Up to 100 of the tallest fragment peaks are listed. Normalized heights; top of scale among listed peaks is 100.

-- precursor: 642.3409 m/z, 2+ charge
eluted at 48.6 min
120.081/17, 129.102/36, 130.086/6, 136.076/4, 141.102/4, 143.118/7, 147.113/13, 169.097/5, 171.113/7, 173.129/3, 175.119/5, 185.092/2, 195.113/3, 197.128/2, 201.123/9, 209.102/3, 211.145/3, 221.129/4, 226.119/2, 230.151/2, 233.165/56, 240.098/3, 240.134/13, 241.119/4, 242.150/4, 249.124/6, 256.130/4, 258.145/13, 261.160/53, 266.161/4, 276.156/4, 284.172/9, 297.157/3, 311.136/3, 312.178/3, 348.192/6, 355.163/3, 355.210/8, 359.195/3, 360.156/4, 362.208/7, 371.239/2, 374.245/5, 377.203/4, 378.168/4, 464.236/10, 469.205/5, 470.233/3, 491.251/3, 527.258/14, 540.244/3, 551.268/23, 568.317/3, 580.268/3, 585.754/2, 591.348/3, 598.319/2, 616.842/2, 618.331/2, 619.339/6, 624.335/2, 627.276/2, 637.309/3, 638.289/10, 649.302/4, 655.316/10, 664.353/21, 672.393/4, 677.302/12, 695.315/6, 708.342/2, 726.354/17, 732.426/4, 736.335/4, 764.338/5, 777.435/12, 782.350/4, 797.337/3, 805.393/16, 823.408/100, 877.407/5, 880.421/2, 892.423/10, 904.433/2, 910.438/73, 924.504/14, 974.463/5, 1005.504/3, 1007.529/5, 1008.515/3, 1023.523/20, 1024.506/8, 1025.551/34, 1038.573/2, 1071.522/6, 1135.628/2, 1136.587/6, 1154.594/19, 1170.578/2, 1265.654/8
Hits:
1. LFISPAQGDAHK | 0.99
Elemental formula: C58H90N16O17; Theoretical neutral mass: 1282.6670 Da; Mass error: +0.2 ppm; Intensity explained: 58%; Observed mass: 1282.667 Da
Fragment ions:
Imm-F 120.08
y1-H2O 129.10
y1-NH3 130.09
int PA-CO 141.10
y1 147.11
int PA 169.10
int IS-CO 173.13
int SP 185.09
int IS 201.12
int AH 209.10
a2 233.17
int SPA 256.13
b2 261.16
y2-H2O 266.16
y2 284.17
int PAQ 297.16
int FIS 348.19
y7-NH3(2+) 355.16
y3 355.21
b3 374.25
int PAQGD 469.21
y4 470.23
y5 527.26
int PAQGDA 540.24
y6-H2O 637.31
y6-NH3 638.29
y6 655.32
y7-H2O 708.34
y7 726.35
y8-H2O 805.39
y8 823.41
y9-H2O 892.42
y9 910.44
y10-H2O 1005.50
y10 1023.52
Probable second peptide in the scan: KETFLISSTEK, charge 2, m/z 641.85; its peaks: b2 258.15, y2 276.16, b3 359.20, y3 377.20, y4 464.24, y5 551.27, y6 664.35, b6 732.43, y7 777.44, y8 924.50, y9 1025.55, b10 1136.59, y10 1154.59

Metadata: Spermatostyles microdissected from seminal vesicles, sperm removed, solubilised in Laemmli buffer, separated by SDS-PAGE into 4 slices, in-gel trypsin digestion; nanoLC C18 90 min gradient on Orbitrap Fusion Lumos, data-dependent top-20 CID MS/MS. Sample details: organism: Cuerna striata; material: spermatostyles (pooled from several males); extract: SDS-PAGE gel slice, in-gel tryptic digest; fraction: gel slice 2. The peptides come from proteins digested with trypsin. Analysis was carried out on Orbitrap Fusion Lumos.